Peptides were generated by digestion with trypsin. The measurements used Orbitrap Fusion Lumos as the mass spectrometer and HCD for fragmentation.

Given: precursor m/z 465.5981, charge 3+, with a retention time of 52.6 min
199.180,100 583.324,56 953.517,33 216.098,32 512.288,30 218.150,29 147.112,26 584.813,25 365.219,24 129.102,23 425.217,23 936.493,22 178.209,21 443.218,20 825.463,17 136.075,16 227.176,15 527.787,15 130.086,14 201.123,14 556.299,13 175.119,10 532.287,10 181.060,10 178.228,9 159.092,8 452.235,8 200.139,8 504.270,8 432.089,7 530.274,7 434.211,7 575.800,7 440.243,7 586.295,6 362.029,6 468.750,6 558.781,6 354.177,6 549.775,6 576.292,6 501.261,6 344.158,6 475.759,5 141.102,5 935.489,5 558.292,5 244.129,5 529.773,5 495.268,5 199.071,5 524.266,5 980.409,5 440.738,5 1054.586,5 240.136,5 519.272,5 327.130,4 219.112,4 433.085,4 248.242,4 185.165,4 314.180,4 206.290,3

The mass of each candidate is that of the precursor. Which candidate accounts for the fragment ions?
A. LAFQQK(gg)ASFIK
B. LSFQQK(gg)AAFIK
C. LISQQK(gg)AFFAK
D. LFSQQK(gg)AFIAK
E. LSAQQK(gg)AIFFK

The peptide is LISQQK(gg)AFFAK (C). Matching b and y ions: 1 for A, 2 for B, 9 for C, 2 for D and 2 for E.

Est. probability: 99%
Labelled peaks:
147.112  y1
218.150  y2
365.219  y3
512.288  y4
583.324  y5
825.463  y6
953.517  y7
584.813  y9²⁺
227.176  b2
129.102  y1-H2O
130.086  y1-NH3
200.139  y2-H2O
201.123  y2-NH3
495.268  y4-NH3
936.493  y7-NH3
468.750  y7-NH3²⁺
575.800  y9-H2O²⁺
576.292  y9-NH3²⁺
199.180  a2
216.098  int. SQ
219.112  int. AF
314.180  int. K(gg)A
344.158  int. SQQ
586.295  int. SQQK(gg)